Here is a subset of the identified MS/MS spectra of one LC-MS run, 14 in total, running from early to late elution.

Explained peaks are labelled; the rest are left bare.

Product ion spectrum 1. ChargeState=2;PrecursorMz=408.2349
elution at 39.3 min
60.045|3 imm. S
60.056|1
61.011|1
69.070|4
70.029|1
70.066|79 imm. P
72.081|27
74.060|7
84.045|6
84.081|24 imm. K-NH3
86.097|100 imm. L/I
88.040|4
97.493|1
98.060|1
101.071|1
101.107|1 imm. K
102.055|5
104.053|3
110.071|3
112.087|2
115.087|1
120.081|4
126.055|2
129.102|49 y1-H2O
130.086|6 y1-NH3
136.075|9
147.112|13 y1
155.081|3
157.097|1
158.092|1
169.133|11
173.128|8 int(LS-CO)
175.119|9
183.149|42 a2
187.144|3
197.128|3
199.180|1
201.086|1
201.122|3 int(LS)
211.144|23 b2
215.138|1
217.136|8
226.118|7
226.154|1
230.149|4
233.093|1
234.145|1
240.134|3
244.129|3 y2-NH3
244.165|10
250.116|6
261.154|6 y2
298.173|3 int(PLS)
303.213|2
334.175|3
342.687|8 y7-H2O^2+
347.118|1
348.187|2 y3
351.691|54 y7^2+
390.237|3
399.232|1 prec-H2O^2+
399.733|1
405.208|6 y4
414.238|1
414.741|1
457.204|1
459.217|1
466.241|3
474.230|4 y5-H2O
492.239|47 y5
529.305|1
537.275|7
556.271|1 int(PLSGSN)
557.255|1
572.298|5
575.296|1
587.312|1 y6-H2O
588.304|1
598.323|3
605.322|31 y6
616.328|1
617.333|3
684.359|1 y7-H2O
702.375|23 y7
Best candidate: IPLSGSNK
Probability correct: 99%
Other candidates: none
Modified residues: none | Cleavages seen: 7 of 7

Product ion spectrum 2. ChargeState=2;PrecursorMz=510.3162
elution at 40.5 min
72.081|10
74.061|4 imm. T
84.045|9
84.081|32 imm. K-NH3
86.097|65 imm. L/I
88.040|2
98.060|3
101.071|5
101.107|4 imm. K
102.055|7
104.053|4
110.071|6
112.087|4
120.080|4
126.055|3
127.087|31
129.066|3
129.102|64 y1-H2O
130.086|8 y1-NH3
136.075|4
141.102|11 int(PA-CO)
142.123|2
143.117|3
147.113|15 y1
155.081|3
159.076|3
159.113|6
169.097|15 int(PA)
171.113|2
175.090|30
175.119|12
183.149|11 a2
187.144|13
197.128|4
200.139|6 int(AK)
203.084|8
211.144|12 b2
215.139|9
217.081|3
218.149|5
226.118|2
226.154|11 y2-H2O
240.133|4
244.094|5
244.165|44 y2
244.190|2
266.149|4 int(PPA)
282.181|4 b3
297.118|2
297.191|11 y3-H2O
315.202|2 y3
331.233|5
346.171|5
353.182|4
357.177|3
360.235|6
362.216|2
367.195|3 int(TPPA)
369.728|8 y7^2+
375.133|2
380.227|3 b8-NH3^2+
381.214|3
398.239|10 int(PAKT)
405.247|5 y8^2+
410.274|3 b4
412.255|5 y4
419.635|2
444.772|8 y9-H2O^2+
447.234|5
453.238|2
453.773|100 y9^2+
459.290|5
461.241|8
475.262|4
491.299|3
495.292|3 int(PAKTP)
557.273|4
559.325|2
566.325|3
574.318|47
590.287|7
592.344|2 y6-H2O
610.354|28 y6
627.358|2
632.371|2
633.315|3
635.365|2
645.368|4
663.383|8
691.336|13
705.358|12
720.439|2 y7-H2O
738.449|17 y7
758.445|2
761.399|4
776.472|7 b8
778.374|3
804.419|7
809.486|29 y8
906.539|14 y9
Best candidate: IPAKTPPAPK
Probability correct: 99%
Other candidates: none
Modified residues: none | Cleavages seen: 8 of 9

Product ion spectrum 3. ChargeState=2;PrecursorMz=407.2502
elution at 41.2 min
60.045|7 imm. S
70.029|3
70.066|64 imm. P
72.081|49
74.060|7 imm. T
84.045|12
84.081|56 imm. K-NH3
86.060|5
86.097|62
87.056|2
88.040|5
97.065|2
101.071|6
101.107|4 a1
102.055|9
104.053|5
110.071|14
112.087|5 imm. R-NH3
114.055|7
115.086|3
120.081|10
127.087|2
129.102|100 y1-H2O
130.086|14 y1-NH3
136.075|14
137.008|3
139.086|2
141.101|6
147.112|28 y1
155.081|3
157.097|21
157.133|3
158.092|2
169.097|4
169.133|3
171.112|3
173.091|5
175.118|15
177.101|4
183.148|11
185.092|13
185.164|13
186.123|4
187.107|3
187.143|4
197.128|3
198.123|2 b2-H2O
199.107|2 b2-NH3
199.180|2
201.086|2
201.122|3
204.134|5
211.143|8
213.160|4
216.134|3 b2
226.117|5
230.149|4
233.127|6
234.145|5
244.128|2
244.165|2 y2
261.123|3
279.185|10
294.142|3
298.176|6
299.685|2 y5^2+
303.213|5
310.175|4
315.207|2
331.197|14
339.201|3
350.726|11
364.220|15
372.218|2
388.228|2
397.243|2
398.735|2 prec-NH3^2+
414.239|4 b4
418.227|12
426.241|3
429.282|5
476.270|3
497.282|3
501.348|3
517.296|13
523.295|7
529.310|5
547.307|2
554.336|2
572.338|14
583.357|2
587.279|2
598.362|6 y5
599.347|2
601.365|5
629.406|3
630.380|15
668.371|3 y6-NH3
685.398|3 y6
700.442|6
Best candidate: KSPTRPK
Probability correct: 95%
Other candidates: none
Modified residues: none | Cleavages seen: 5 of 6
Looks chimeric with: SPLVSPSK, 2+, precursor 407.74. Ions: b2 185.092, y2 234.145, b3 298.176, y3 331.197, b4 397.243, y4 418.227, y5 517.296, y6 630.380

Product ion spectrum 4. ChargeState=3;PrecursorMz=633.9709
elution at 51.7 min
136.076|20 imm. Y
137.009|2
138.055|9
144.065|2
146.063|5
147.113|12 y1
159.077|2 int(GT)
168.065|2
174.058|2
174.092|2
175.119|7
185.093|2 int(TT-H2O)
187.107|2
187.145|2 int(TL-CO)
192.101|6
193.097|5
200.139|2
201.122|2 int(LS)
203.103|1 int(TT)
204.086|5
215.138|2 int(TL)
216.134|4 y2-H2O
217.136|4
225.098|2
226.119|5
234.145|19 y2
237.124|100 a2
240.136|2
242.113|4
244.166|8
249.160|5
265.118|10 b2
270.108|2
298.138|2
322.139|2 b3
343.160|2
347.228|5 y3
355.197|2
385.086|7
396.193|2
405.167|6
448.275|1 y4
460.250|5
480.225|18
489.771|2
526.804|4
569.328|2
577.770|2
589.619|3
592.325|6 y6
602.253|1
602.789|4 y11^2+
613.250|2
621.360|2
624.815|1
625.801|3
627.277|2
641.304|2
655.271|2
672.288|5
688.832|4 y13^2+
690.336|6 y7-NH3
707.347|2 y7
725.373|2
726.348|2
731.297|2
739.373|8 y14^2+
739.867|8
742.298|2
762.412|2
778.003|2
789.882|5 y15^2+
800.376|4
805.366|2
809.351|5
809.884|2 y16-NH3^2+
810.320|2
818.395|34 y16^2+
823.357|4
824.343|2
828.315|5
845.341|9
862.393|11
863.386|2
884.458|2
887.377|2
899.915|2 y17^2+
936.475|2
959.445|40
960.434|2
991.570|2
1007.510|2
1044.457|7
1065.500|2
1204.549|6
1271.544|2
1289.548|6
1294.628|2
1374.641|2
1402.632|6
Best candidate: TYGTTTAPRDEDGSTLSK
Probability correct: 99%
Other candidates: none
Modified residues: none | Cleavages seen: 12 of 17

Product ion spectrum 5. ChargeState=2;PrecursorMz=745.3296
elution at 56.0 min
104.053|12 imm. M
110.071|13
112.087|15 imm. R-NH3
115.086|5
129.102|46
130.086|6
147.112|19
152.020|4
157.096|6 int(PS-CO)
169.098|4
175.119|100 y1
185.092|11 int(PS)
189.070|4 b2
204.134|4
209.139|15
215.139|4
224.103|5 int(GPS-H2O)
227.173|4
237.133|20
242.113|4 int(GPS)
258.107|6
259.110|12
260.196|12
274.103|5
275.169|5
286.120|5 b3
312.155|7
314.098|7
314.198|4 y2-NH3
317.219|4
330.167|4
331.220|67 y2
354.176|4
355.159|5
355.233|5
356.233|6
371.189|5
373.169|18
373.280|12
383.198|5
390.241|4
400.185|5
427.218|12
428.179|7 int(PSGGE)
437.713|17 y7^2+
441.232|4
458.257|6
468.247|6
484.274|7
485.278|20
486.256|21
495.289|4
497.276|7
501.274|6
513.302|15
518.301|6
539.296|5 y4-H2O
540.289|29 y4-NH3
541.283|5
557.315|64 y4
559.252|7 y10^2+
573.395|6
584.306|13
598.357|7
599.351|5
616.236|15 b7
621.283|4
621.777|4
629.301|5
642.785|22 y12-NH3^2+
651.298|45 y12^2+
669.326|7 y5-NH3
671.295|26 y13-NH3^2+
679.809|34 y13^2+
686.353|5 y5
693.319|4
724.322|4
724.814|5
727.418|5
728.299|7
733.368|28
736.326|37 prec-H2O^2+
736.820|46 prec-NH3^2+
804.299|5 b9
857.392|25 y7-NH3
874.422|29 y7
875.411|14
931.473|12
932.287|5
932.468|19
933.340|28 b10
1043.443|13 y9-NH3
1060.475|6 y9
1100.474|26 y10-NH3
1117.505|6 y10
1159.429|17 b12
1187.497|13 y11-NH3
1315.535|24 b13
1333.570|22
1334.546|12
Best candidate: MGPSGGEGMEPERR
Probability correct: 99%
Other candidates: none
Modified residues: none | Cleavages seen: 10 of 13

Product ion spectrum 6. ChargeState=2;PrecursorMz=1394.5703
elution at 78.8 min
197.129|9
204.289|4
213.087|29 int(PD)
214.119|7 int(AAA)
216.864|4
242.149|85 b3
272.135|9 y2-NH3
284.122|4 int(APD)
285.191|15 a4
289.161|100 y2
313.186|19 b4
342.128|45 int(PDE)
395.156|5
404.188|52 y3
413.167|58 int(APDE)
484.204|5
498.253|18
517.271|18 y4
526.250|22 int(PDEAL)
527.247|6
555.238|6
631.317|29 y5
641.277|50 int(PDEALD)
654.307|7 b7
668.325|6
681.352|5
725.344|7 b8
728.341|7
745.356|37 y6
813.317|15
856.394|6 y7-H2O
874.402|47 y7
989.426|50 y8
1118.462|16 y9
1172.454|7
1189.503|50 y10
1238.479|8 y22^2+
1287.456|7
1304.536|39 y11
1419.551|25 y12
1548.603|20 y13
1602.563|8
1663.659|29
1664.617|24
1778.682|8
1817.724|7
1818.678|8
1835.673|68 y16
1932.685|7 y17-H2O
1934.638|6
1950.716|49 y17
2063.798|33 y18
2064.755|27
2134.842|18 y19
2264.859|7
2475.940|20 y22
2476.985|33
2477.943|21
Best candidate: VAAAPDEALDGDDEDDAEDENNIDNR
Probability correct: 99%
Other candidates: none
Modified residues: none | Cleavages seen: 18 of 25

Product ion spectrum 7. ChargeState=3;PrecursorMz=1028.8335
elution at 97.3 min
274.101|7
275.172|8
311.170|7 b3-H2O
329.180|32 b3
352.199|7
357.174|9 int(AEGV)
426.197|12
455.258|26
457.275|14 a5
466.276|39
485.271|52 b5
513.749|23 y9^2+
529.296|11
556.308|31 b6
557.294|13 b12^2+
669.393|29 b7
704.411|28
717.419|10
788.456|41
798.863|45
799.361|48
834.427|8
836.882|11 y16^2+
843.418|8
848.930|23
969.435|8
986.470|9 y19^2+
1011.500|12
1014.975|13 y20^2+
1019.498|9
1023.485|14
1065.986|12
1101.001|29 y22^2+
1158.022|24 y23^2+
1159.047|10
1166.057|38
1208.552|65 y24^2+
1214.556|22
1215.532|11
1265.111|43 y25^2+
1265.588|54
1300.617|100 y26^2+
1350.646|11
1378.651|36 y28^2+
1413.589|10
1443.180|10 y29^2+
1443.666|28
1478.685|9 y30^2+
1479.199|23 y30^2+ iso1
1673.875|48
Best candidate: KAEGVALTNATGAVESTSQAGDRGSVSSYDR
Probability correct: 90%
Other candidates: none
Modified residues: none | Cleavages seen: 12 of 30

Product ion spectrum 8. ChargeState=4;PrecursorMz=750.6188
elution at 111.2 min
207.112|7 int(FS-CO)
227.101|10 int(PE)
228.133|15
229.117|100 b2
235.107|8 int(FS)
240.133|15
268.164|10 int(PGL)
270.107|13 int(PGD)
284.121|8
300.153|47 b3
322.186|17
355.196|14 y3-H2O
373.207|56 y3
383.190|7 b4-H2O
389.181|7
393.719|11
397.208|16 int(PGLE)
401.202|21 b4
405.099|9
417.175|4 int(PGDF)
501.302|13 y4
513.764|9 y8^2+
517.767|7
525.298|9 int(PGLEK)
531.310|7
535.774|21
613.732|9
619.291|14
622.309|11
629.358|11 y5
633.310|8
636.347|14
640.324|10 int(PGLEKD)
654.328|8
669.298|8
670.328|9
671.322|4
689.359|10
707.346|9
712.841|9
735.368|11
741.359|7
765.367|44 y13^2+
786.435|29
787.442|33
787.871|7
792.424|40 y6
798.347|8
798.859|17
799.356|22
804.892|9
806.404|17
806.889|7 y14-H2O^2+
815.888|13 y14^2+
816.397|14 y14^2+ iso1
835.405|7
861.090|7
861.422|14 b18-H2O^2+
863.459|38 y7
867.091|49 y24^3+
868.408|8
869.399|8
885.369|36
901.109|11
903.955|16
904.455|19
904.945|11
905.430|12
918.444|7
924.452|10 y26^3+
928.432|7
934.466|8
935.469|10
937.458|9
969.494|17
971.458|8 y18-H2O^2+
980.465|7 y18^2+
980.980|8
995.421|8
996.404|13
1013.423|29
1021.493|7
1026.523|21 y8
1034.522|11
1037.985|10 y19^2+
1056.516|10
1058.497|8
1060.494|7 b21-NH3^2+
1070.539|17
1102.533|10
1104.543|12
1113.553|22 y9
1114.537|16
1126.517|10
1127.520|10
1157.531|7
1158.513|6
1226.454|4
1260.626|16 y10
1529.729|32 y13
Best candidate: DLATPGLEKDSGGKTPGDFSYAYQKPEK
Probability correct: 99%
Other candidates: none
Modified residues: none | Cleavages seen: 15 of 27

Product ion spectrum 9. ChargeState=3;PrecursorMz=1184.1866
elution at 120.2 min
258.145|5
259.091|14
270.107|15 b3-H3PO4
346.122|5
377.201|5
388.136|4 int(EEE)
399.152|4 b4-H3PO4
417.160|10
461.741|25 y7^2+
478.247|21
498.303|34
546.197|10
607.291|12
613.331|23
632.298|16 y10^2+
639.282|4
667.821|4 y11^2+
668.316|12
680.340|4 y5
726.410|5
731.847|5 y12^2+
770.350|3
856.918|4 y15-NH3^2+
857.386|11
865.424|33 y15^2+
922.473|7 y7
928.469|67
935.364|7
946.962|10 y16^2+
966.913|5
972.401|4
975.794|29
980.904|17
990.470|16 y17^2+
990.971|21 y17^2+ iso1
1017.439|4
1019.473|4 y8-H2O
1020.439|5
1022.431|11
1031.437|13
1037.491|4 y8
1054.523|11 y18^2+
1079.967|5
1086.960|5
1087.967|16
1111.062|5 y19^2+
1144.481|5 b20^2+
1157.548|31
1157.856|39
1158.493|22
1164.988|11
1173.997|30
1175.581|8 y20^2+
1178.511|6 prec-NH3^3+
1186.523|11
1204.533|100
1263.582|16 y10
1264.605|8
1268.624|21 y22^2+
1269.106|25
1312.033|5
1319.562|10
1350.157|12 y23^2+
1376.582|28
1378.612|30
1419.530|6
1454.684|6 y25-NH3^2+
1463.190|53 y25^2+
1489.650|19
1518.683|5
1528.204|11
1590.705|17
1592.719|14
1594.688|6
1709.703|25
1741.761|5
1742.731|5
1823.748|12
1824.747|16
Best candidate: AS(ph)EEEPEYGEEIKSYPGIQAPEDLEGERYR
Probability correct: 95%
Other candidates: none
Modified residues: phosphorylation on S2 | Cleavages seen: 15 of 29

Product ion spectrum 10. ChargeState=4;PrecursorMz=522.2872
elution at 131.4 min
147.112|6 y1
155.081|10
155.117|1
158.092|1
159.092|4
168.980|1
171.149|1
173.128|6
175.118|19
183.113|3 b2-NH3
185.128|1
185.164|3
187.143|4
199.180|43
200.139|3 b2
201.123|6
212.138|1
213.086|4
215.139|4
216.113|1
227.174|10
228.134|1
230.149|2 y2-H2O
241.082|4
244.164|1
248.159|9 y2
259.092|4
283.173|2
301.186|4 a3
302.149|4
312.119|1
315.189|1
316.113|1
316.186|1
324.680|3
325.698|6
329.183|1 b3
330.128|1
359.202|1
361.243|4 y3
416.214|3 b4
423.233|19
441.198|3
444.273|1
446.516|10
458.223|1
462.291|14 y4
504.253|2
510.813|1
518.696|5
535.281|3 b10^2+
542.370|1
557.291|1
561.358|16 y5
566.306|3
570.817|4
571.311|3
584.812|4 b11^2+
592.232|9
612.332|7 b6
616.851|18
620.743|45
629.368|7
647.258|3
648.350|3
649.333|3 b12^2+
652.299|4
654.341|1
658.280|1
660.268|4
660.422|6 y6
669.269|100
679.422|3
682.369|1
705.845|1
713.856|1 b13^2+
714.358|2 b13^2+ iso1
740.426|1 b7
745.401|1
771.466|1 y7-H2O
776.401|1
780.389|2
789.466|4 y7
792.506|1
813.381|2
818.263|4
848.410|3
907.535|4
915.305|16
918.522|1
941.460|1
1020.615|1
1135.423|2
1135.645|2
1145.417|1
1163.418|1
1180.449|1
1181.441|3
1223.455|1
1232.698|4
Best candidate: KAESPVKEEAVEEVVTITK
Probability correct: 99%
Other candidates: none
Modified residues: none | Cleavages seen: 14 of 18

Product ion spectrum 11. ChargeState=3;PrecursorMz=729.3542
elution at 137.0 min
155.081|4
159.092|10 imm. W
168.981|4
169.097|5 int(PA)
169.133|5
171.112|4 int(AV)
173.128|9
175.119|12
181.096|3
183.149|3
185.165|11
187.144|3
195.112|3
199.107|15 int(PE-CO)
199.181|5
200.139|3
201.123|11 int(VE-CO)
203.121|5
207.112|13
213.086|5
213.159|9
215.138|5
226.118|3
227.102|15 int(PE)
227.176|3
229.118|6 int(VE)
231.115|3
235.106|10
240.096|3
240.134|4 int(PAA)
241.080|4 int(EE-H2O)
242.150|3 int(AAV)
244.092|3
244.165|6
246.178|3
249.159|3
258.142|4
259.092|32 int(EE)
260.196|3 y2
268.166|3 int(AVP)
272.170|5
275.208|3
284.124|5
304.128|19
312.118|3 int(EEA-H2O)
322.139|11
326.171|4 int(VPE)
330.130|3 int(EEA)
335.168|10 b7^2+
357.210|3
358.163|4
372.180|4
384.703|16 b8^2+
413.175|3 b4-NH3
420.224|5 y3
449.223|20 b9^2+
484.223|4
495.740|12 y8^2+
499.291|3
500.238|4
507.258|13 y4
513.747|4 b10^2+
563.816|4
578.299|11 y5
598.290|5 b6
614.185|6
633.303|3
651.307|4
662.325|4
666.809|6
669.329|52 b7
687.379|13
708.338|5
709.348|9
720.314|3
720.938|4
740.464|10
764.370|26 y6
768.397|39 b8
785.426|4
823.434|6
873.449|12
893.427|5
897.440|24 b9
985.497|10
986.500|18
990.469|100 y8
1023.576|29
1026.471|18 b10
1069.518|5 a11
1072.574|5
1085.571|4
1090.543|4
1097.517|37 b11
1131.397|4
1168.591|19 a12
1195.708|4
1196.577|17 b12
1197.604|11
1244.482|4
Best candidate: DRASPAAVEEAVPEWASC(cam)LK
Probability correct: 99%
Other candidates: none
Modified residues: carbamidomethylation on C18 | Cleavages seen: 12 of 19

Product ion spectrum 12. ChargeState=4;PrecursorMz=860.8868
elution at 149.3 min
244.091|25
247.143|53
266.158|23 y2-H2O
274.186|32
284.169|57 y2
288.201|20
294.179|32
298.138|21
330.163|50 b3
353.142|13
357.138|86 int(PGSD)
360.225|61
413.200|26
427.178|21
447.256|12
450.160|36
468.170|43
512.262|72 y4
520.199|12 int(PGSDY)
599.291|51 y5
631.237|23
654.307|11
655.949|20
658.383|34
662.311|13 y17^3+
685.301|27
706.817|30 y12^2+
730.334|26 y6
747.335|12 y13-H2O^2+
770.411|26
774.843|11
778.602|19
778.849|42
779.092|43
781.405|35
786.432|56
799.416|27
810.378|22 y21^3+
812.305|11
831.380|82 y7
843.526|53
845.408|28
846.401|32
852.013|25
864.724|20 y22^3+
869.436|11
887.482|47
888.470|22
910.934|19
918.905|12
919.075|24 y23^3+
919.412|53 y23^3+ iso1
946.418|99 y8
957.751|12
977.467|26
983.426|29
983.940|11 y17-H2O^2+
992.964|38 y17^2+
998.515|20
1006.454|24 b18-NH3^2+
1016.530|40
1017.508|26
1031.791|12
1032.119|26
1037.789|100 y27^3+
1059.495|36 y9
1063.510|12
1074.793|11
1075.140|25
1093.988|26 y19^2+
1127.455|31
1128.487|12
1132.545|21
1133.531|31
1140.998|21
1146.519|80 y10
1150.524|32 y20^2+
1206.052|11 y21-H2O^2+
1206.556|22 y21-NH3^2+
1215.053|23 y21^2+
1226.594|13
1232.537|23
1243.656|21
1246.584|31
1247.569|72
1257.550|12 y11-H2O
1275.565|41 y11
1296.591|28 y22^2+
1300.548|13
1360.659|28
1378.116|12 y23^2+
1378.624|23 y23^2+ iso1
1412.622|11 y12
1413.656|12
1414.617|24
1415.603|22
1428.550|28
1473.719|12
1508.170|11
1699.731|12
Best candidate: SIEPGSDYYELSDTRESVHESIDTMSPMHK
Probability correct: 99%
Other candidates: none
Modified residues: none | Cleavages seen: 17 of 29

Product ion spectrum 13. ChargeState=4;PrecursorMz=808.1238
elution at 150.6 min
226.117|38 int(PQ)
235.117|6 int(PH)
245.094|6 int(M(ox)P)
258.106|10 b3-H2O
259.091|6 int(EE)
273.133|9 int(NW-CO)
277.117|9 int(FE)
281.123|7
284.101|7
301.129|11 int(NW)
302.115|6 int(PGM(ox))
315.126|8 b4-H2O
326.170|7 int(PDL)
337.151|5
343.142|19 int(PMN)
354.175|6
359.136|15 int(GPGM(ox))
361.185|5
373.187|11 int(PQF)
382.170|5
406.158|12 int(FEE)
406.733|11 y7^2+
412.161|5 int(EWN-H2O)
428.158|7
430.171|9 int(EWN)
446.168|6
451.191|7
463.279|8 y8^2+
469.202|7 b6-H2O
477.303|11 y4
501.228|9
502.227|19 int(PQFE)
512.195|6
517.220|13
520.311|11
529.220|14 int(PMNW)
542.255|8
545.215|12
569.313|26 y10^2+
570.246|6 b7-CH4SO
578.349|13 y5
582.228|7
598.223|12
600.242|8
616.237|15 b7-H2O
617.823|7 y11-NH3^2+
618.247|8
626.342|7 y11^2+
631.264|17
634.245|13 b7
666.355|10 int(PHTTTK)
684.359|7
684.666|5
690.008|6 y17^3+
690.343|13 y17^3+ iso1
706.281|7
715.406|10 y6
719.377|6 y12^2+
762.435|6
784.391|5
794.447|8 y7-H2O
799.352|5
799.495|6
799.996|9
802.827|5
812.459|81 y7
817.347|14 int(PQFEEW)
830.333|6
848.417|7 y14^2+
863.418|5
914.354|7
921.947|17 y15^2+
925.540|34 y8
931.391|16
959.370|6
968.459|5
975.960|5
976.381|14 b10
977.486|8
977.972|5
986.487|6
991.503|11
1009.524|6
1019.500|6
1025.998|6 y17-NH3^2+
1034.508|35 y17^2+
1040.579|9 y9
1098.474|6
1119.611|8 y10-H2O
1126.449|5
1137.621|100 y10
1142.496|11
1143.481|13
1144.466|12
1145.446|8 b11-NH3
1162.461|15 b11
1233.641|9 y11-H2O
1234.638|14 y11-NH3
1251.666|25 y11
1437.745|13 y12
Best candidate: STSGPGM(ox)PMNWPQFEEWNPDLPHTTTKK
Probability correct: 85%
Other candidates: STSGPGMPM(ox)NWPQFEEWNPDLPHTTTKK (10%)
Modified residues: oxidation on M7 | Cleavages seen: 14 of 27

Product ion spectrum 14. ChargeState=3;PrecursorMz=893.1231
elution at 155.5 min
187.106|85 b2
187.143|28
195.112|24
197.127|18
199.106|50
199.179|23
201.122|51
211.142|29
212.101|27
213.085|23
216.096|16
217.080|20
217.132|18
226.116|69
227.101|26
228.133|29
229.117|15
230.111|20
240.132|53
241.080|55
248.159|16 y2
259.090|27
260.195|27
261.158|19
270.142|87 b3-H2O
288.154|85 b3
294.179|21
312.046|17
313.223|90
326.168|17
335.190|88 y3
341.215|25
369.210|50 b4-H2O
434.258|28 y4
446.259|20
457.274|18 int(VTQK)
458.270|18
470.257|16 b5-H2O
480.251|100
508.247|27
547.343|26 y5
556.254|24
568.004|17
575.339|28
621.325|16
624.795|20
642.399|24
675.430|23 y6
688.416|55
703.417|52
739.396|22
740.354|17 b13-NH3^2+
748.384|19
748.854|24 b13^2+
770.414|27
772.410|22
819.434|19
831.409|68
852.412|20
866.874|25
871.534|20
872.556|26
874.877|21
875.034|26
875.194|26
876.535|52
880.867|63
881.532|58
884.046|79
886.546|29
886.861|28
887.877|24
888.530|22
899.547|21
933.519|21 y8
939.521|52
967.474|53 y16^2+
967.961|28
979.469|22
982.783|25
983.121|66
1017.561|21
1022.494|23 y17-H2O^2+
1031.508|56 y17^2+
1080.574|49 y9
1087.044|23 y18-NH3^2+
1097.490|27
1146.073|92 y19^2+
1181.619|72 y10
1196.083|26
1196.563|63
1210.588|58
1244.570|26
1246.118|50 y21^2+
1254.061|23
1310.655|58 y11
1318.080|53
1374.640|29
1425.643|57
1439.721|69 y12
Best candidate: SVTVTQKVEEHEETFEEKLVSTK
Probability correct: 99%
Other candidates: none
Modified residues: none | Cleavages seen: 15 of 22

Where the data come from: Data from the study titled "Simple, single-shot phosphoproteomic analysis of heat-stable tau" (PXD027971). Species in the dataset: Macaca mulatta and Rattus norvegicus. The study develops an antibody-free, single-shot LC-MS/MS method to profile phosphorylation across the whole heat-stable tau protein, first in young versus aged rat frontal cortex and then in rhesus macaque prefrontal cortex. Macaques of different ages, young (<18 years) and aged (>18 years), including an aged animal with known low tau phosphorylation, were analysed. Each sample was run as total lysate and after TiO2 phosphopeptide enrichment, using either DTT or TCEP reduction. Proteolysis: trypsin. Instrument used: Q Exactive.